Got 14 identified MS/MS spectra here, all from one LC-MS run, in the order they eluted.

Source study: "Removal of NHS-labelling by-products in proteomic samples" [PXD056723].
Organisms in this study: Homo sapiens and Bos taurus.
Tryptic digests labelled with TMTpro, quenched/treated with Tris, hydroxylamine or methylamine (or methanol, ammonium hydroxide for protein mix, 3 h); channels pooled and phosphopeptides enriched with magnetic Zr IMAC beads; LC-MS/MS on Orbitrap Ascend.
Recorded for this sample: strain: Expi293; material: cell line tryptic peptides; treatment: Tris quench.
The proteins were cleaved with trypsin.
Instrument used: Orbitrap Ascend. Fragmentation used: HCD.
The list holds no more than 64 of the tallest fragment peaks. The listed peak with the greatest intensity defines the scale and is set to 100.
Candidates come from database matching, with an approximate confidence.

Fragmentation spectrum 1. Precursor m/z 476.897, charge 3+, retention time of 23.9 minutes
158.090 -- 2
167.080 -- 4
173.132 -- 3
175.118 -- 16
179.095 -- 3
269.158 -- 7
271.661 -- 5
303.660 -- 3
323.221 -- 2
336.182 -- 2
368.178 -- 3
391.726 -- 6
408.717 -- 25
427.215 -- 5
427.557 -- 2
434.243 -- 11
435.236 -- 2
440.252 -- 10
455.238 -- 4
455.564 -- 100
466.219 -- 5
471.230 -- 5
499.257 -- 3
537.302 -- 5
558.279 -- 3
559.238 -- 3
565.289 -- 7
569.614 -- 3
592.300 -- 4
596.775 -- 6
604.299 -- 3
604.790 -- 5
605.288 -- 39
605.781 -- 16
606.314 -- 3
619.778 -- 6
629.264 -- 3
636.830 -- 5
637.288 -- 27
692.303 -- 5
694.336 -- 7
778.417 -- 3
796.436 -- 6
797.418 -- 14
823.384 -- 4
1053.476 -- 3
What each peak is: 175.118 -> y(1), 606.314 -> y(4), 303.660 -> y(4)++, 368.178 -> y(5)++, 565.289 -> b(2), 694.336 -> b(3), 823.384 -> b(4), 158.090 -> y(1)-NH3, 271.661 -> y(4)-CH4SO++, 336.182 -> y(5)-CH4SO++, 537.302 -> a(2), 455.564 -> prec-CH4SO+++, 471.230 -> prec-NH3+++
Top hit: (tmtpro)-EMEEQM(ox)RR
Confidence in the match: 0.90
Matched intensity: 40%; Bonds covered: 4 of 7; Order not fixed by the main ion series: E1-M2, Q5-R7

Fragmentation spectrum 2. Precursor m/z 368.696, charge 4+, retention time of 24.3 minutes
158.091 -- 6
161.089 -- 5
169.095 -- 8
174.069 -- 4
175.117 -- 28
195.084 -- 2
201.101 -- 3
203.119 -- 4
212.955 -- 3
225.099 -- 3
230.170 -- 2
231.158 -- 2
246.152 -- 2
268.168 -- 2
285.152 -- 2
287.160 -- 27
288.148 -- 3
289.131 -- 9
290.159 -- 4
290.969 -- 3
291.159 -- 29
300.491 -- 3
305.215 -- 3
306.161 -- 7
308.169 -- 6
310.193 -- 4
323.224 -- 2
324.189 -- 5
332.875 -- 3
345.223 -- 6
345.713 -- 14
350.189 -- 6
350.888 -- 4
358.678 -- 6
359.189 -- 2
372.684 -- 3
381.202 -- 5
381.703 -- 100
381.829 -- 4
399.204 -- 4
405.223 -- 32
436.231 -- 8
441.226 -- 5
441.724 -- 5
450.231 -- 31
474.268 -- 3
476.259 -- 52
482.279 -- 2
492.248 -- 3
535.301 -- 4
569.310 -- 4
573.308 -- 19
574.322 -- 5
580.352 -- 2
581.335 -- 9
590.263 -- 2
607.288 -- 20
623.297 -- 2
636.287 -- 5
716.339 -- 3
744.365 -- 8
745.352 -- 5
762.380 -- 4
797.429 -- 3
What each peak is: 175.117 -> y(1), 306.161 -> y(2), 405.223 -> y(3), 203.119 -> y(3)++, 476.259 -> y(4), 573.308 -> y(5), 287.160 -> y(5)++, 231.158 -> b(1)++, 324.189 -> b(3)++, 381.703 -> b(4)++, 450.231 -> b(5)++, 300.491 -> b(5)+++, 158.091 -> y(1)-NH3, 288.148 -> y(2)-H2O, 289.131 -> y(2)-NH3, 441.226 -> b(5)-H2O++, 441.724 -> b(5)-NH3++, 169.095 -> PA internal, 399.204 -> PAVM internal
Top hit: (tmtpro)-RGEDHPAVMR
Confidence in the match: 0.99
Matched intensity: 61%; Bonds covered: 8 of 9; Order not fixed by the main ion series: G2-E3

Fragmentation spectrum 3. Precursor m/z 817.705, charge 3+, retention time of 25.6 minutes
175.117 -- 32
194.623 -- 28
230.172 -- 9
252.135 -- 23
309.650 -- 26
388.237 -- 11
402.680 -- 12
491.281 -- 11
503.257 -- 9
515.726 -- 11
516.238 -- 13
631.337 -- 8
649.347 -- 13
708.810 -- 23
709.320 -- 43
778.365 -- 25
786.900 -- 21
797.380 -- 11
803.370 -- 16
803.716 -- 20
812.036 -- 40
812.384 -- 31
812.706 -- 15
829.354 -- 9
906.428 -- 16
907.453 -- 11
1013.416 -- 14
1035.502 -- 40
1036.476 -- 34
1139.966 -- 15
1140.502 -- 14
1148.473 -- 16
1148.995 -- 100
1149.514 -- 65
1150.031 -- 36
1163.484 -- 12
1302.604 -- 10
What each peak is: 175.117 -> y(1), 388.237 -> y(3), 194.623 -> y(3)++, 503.257 -> y(4), 252.135 -> y(4)++, 309.650 -> y(5)++, 402.680 -> y(7)++, 515.726 -> y(9)++, 708.810 -> y(13)++, 491.281 -> b(2), 649.347 -> b(4), 906.428 -> b(6), 1013.416 -> y(9)-NH3, 631.337 -> b(4)-H2O, 1302.604 -> b(10)-H2O, 812.036 -> prec-NH3+++
Top hit: (tmtpro)-GEGTEQEPSTTPEADDDGRR
Confidence in the match: 0.90
Matched intensity: 34%; Bonds covered: 10 of 19; Order not fixed by the main ion series: G1-E2, G3-T4, E5-Q6, P8-T11, P12-E13, A14-D15, G18-R19

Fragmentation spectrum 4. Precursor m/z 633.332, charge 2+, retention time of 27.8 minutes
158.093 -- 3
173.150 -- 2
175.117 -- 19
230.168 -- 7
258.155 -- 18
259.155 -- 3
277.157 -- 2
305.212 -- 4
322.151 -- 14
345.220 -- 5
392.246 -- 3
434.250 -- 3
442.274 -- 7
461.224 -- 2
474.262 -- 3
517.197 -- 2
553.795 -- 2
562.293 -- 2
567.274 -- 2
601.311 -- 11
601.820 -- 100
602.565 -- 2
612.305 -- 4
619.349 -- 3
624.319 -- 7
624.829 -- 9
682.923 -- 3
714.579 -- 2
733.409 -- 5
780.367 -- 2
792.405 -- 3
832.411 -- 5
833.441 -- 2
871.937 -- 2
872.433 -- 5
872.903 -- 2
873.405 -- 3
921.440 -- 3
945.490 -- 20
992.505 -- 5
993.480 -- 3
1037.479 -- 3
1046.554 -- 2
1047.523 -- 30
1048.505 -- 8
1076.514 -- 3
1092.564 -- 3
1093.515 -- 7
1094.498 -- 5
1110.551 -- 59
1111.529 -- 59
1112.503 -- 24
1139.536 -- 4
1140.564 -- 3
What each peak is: 175.117 -> y(1), 345.220 -> y(3), 474.262 -> y(4), 832.411 -> y(8), 434.250 -> b(1), 792.405 -> b(5), 921.440 -> b(6), 158.093 -> y(1)-NH3, 624.319 -> prec-H2O++, 624.829 -> prec-NH3++, 305.212 -> whole tag
Top hit: (tmtpro)-EGATEEAVR
Confidence in the match: 0.90
Matched intensity: 12%; Bonds covered: 4 of 8; Order not fixed by the main ion series: G2-E5, A7-V8

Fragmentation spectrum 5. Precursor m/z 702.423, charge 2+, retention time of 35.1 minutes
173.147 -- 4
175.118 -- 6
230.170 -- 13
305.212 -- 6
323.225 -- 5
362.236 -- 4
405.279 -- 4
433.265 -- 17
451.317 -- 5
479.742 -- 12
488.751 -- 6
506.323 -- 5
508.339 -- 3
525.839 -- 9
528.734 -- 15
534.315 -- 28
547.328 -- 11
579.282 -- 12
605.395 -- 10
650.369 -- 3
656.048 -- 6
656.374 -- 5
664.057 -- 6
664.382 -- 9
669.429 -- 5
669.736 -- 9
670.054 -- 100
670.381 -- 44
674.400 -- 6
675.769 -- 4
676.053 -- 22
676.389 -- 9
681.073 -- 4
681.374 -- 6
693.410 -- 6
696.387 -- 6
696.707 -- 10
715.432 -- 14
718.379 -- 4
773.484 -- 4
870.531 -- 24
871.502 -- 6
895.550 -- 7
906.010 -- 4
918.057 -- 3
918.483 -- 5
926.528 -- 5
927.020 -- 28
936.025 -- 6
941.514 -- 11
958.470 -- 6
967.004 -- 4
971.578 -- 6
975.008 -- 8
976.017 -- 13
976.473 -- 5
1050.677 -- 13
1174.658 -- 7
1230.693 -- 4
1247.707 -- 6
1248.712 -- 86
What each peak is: 451.317 -> y(1), 508.339 -> y(2), 605.395 -> y(3), 773.484 -> y(5), 870.531 -> y(6), 971.578 -> y(7), 362.236 -> b(1), 433.265 -> b(2), 534.315 -> b(3), 405.279 -> a(2), 506.323 -> a(3), 693.410 -> prec-H2O++, 305.212 -> whole tag
Top hit: (tmtpro)-GATPAPPGK(tmtpro)
Confidence in the match: 0.99
Matched intensity: 17%; Bonds covered: 7 of 8; Order not fixed by the main ion series: A5-P6

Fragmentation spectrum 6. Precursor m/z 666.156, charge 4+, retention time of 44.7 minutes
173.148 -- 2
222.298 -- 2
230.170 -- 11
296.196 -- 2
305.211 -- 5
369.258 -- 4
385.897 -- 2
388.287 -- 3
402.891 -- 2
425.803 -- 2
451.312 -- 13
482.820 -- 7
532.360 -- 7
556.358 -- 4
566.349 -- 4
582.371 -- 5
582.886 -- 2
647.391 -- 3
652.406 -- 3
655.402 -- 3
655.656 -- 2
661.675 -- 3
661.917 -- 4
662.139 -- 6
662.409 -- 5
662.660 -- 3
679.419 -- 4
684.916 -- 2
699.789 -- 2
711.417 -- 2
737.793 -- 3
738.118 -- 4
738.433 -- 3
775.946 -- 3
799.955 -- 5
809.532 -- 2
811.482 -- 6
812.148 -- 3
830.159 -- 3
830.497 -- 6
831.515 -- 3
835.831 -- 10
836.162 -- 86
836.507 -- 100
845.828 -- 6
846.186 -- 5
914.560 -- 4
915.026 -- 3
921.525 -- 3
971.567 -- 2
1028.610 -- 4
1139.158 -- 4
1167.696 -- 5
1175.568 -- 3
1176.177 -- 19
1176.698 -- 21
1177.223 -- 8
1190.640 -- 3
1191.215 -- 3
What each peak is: 451.312 -> y(1), 566.349 -> y(2), 679.419 -> y(3), 556.358 -> y(4)++, 684.916 -> y(6)++, 799.955 -> y(8)++, 369.258 -> b(1)++, 425.803 -> b(2)++, 482.820 -> b(3)++, 532.360 -> b(4)++, 582.886 -> b(5)++, 647.391 -> b(6)++, 711.417 -> b(7)++, 775.946 -> b(8)++, 662.409 -> y(3)-NH3, 661.917 -> prec-NH3++++, 305.211 -> whole tag
Top hit: (tmtpro)-K(tmtpro)LNVTEQEK(tmtpro)IDK(tmtpro)
Confidence in the match: 0.90
Matched intensity: 17%; Bonds covered: 11 of 11; Order not fixed by the main ion series: none

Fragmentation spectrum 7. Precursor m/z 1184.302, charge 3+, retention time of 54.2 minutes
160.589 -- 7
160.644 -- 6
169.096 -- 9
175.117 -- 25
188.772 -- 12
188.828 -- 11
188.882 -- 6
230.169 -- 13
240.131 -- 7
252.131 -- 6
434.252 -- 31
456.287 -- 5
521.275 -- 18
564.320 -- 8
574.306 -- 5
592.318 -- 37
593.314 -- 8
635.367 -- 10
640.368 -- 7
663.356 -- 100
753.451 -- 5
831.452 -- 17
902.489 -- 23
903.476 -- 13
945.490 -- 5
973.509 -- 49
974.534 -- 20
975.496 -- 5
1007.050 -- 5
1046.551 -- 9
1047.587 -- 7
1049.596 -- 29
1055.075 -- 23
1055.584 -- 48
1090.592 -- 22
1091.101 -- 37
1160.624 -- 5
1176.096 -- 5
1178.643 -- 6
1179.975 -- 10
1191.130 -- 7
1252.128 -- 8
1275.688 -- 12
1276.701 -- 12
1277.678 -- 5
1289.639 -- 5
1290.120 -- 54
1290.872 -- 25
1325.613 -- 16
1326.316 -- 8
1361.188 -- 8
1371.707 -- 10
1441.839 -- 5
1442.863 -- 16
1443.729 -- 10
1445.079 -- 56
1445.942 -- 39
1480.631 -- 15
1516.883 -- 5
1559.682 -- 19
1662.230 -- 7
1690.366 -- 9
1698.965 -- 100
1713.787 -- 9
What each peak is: 175.117 -> y(1), 456.287 -> y(4), 640.368 -> y(6), 753.451 -> y(7), 1049.596 -> y(10), 1178.643 -> y(11), 1275.688 -> y(12), 1055.075 -> y(20)++, 1090.592 -> y(21)++, 434.252 -> b(1), 521.275 -> b(2), 592.318 -> b(3), 663.356 -> b(4), 831.452 -> b(6), 902.489 -> b(7), 973.509 -> b(8), 1371.707 -> b(12), 1160.624 -> y(11)-H2O, 1046.551 -> y(20)-NH3++, 574.306 -> b(3)-H2O, 564.320 -> a(3), 240.131 -> AAP internal, 1055.584 -> y(20)++ iso1, 1091.101 -> y(21)++ iso1, 1276.701 -> y(12) iso1
Top hit: (tmtpro)-ESAAPAAAPTAEAPPPSVVTRPEPQALPSPAIR
Confidence in the match: 0.90
Matched intensity: 49%; Bonds covered: 16 of 32; Order not fixed by the main ion series: P5-A6, P9-E12, P14-R21, P24-A26, P28-S29, P30-I32

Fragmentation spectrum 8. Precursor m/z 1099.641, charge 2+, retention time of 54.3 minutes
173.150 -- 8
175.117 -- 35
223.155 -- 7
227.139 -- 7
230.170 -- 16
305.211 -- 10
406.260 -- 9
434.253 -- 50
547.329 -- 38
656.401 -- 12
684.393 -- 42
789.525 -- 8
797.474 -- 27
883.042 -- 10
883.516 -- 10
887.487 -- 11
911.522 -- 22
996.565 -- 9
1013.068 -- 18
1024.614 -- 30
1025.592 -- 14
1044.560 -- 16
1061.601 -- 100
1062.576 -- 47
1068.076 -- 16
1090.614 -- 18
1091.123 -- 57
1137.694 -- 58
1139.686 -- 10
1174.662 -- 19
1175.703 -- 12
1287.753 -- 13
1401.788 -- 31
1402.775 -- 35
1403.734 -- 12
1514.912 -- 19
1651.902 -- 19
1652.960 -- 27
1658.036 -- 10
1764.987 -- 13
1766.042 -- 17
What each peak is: 175.117 -> y(1), 1061.601 -> y(6), 1174.662 -> y(7), 1287.753 -> y(8), 1401.788 -> y(9), 1514.912 -> y(10), 434.253 -> b(1), 547.329 -> b(2), 684.393 -> b(3), 797.474 -> b(4), 911.522 -> b(5), 1024.614 -> b(6), 1137.694 -> b(7), 1044.560 -> y(6)-NH3, 406.260 -> a(1), 656.401 -> a(3), 1090.614 -> prec-H2O++, 1091.123 -> prec-NH3++, 887.487 -> PNK(tmtpro)QD internal, 305.211 -> whole tag
Top hit: (tmtpro)-ELHINLIPNK(tmtpro)QDR
Confidence in the match: 0.99
Matched intensity: 66%; Bonds covered: 8 of 12; Order not fixed by the main ion series: P8-D12

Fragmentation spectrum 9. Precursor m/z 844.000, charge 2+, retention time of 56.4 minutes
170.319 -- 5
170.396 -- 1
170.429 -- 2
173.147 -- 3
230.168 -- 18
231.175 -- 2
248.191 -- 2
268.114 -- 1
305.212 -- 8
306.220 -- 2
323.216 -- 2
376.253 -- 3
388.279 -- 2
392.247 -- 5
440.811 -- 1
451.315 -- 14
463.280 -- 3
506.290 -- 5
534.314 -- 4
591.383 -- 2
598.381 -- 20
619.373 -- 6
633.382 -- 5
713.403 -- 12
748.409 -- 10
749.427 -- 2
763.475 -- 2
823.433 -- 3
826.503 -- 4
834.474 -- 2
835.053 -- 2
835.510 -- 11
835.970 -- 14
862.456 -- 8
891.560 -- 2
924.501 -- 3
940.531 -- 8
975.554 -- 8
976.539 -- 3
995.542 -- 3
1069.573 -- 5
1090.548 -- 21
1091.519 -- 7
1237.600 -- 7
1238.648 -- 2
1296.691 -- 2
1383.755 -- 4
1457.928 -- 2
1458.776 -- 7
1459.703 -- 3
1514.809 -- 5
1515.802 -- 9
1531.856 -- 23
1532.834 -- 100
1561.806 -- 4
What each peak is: 451.315 -> y(1), 891.560 -> y(5), 376.253 -> b(1), 463.280 -> b(2), 534.314 -> b(3), 633.382 -> b(4), 924.501 -> b(6), 995.542 -> b(7), 305.212 -> whole tag
Top hit: (tmtpro)-ASAVYQALQK(tmtpro)
Confidence in the match: 0.90
Matched intensity: 11%; Bonds covered: 8 of 9; Order not fixed by the main ion series: L8-Q9
Likely also present: (tmtpro)-SNLENIDFK(tmtpro) [z=2] - 598.381 -> y(2), 713.403 -> y(3), 748.409 -> b(4), 862.456 -> b(5), 940.531 -> y(5), 1069.573 -> y(6), 1296.691 -> y(8)

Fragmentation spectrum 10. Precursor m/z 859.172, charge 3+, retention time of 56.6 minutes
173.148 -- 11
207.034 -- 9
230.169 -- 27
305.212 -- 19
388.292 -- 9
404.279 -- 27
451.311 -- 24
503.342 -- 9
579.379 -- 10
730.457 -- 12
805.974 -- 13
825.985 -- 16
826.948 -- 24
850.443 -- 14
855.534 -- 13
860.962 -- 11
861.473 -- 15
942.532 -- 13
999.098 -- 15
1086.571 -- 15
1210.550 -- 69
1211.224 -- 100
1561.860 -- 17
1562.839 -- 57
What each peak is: 451.311 -> y(1), 579.379 -> y(2), 855.534 -> y(4), 404.279 -> b(1), 503.342 -> b(2), 942.532 -> b(13)++, 999.098 -> b(14)++, 305.212 -> whole tag
Top hit: (tmtpro)-VVGAVGSDEK(tmtpro)VAYLQK(tmtpro)
Confidence in the match: 0.90
Matched intensity: 24%; Bonds covered: 6 of 15; Order not fixed by the main ion series: G3-A12

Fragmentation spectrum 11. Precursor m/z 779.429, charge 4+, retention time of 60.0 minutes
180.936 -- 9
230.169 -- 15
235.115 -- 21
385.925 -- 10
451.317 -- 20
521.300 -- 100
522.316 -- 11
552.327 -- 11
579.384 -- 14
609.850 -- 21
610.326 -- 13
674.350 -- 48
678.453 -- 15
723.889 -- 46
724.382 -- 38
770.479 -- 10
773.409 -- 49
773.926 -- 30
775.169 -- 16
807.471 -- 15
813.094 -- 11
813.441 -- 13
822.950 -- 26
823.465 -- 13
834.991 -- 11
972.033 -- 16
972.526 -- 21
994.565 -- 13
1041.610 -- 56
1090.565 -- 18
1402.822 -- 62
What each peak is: 451.317 -> y(1), 579.384 -> y(2), 678.453 -> y(3), 1041.610 -> y(6), 521.300 -> y(6)++, 834.991 -> y(12)++, 552.327 -> b(7)++, 674.350 -> b(9)++, 723.889 -> b(10)++, 822.950 -> b(12)++, 813.094 -> b(19)+++, 972.526 -> b(6)-H2O, 972.033 -> b(15)-H2O++, 775.169 -> prec-NH3++++
Top hit: (tmtpro)-RIEESAIDEVVVTNTIPHEVQK(tmtpro)
Confidence in the match: 0.90
Matched intensity: 53%; Bonds covered: 8 of 21; Order not fixed by the main ion series: R1-I7, D8-E9, T13-I16, P17-E19

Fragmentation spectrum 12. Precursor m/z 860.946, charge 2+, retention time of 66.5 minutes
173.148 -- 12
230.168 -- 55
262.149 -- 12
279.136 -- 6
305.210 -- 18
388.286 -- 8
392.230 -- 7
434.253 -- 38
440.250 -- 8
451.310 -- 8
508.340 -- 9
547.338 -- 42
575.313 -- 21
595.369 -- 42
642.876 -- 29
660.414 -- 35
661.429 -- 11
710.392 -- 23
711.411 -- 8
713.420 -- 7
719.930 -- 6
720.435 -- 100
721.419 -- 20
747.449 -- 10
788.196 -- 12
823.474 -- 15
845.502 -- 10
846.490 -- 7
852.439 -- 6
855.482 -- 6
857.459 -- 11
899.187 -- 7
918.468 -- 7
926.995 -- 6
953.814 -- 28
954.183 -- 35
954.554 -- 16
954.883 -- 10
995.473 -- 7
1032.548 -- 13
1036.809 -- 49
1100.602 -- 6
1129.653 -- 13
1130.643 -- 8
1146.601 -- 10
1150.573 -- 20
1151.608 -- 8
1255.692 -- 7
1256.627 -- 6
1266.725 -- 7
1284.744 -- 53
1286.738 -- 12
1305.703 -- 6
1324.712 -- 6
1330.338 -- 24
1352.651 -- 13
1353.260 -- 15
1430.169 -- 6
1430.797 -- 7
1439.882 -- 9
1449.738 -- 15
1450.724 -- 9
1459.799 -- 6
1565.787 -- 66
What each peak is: 262.149 -> y(2), 575.313 -> y(5), 918.468 -> b(5), 1146.601 -> b(7), 852.439 -> prec-NH3++
Top hit: (tmtpro)-NLQEEIDALESR
Confidence in the match: 0.90
Matched intensity: 5%; Bonds covered: 3 of 11; Order not fixed by the main ion series: N1-E5, I6-D7, A8-E10, S11-R12

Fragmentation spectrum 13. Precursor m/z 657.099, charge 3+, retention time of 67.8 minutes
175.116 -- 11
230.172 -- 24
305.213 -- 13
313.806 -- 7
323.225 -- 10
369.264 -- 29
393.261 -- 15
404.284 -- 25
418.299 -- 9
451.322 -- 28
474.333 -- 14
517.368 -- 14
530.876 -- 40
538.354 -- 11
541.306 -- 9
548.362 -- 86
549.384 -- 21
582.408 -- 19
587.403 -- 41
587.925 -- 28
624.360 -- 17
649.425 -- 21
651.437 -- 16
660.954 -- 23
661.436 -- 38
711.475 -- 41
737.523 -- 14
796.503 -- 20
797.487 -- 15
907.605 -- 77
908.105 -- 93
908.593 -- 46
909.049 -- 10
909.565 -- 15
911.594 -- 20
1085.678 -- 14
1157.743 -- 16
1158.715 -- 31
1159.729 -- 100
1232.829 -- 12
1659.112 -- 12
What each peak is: 451.322 -> y(1), 649.425 -> y(3), 796.503 -> y(4), 909.565 -> y(5), 737.523 -> b(1), 369.264 -> b(1)++, 474.333 -> b(3)++, 530.876 -> b(4)++, 660.954 -> b(6)++, 711.475 -> b(7)++, 651.437 -> prec-NH3+++
Top hit: (tmtpro)-K(tmtpro)PLIIFTPK(tmtpro)
Confidence in the match: 0.99
Matched intensity: 24%; Bonds covered: 7 of 8; Order not fixed by the main ion series: P2-L3

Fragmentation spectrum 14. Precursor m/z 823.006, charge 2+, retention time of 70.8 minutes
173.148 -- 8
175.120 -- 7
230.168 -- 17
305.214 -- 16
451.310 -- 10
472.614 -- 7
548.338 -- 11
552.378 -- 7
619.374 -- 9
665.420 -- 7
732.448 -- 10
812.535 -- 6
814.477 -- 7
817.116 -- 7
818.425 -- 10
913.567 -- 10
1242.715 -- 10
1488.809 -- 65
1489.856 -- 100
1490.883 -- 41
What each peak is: 552.378 -> y(2), 812.535 -> y(4), 913.567 -> y(5), 548.338 -> b(3), 619.374 -> b(4), 732.448 -> b(5), 305.214 -> whole tag
Top hit: (tmtpro)-SGVAITFLTK(tmtpro)
Confidence in the match: 0.90
Matched intensity: 19%; Bonds covered: 5 of 9; Order not fixed by the main ion series: S1-V3, F7-L8, T9-K10